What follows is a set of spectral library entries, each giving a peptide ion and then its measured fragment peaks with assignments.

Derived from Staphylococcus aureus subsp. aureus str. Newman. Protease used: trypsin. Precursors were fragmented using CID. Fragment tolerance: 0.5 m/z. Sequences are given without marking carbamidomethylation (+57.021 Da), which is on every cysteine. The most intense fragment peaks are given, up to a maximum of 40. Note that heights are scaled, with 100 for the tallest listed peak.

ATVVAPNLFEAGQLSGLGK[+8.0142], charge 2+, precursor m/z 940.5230
	424.32 <10> = b5-H2O
	442.28 <9> = b5
	469.35 <6> = y5
	582.54 <7> = y6
	720.11 <45> = y14 2+
	748.57 <7> = b8-H2O
	755.59 <35> = y15 2+
	766.51 <6> = b8
	767.51 <19> = y8
	804.88 <10> = y16 2+
	805.58 <8>
	834.60 <11>
	838.53 <17> = y9
	839.60 <6> = y9 isotope
	854.73 <12> = y17 2+
	878.62 <9>
	896.65 <6> = b9-NH3
	913.51 <7> = b9
	914.55 <7>
	922.75 <11>
	967.66 <18> = y10
	968.65 <7> = y10 isotope
	1024.67 <9> = b10-H2O
	1077.36 <6>
	1114.70 <36> = y11
	1115.70 <10> = y11 isotope
	1164.81 <7>
	1227.86 <9> = y12
	1293.75 <11>
	1294.75 <8>
	1346.81 <7>
	1438.24 <8>
	1438.89 <100> = y14
	1439.87 <73> = y14 isotope
	1483.86 <6>
	1505.87 <6>
	1509.89 <35> = y15
	1510.92 <19> = y15 isotope
	1605.94 <7>
	1669.04 <8> = b17
Estimated probability: 99%

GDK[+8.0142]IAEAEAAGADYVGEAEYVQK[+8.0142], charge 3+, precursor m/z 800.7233
	545.26 <19> = y4
	671.08 <11>
	674.36 <21> = y5
	685.99 <10> = b14 2+
	699.97 <11>
	702.86 <10>
	703.88 <11>
	719.07 <10> = y13 2+
	721.41 <13>
	728.71 <10>
	735.44 <26> = b15 2+
	745.38 <17> = y6
	760.00 <13>
	764.03 <12> = b16 2+
	782.17 <9>
	783.10 <19>
	784.17 <9>
	822.54 <10>
	863.88 <14> = b18 2+
	874.59 <12>
	880.72 <8>
	881.64 <12>
	923.51 <12>
	928.37 <29> = b19 2+
	930.46 <15>
	931.49 <100> = y8
	932.59 <10> = y8 isotope
	939.41 <12>
	964.59 <9>
	971.64 <11>
	972.66 <11>
	974.06 <11>
	978.36 <10>
	990.51 <15>
	1000.84 <9>
	1009.87 <13> = b20 2+
	1030.48 <27> = y9
	1048.34 <11>
	1059.57 <13> = b21 2+
	1123.49 <29> = b22 2+
Estimated probability: 99%